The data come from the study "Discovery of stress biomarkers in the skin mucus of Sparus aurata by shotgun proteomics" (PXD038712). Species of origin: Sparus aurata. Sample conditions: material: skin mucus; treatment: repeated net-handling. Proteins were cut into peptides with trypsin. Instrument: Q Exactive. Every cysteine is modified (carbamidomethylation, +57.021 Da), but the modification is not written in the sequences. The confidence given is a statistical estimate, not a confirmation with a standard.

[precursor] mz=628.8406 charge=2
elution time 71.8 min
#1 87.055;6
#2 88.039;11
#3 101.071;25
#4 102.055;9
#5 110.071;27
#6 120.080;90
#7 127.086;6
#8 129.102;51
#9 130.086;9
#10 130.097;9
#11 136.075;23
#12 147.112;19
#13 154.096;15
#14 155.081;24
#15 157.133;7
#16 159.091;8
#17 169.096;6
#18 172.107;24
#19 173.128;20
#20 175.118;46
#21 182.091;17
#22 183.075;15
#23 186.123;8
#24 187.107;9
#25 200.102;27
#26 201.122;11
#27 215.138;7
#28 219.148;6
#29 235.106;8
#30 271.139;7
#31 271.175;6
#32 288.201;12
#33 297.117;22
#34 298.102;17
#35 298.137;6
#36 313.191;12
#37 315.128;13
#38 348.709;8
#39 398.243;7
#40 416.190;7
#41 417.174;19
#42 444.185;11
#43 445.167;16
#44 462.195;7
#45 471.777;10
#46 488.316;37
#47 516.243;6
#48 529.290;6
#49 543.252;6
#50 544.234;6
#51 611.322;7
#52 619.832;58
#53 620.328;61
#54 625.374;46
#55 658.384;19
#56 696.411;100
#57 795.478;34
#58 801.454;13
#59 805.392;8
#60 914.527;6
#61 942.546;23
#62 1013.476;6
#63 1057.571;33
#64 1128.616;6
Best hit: QADFVAHSILR
Assignment confidence: 0.99
PTMs: none | Elemental formula: C56H89N17O16 | Precursor error: -0.5 ppm | Bond coverage: 9 of 10 | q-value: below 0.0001 | Species: Sparus aurata | Precursor neutral mass: 1255.667 Da
Interpreted peaks:
* 88.039 = immonium D
* 101.071 = a1
* 110.071 = immonium H
* 120.080 = immonium F
* 172.107 = a2
* 173.128 = int(SI-CO)
* 175.118 = y1
* 182.091 = b2-H2O
* 183.075 = b2-NH3
* 200.102 = b2
* 201.122 = int(SI)
* 271.175 = y2-NH3
* 288.201 = y2
* 297.117 = b3-H2O
* 298.102 = b3-NH3
* 313.191 = y5^2
* 315.128 = b3
* 348.709 = y6^2
* 398.243 = y7^2
* 444.185 = b4-H2O
* 445.167 = b4-NH3
* 462.195 = b4
* 471.777 = y8^2
* 488.316 = y4
* 529.290 = y9^2
* 543.252 = b5-H2O
* 544.234 = b5-NH3
* 619.832 = precursor-H2O^2
* 620.328 = precursor-NH3^2
* 625.374 = y5
* 696.411 = y6
* 795.478 = y7
* 942.546 = y8
* 1057.571 = y9
* 1128.616 = y10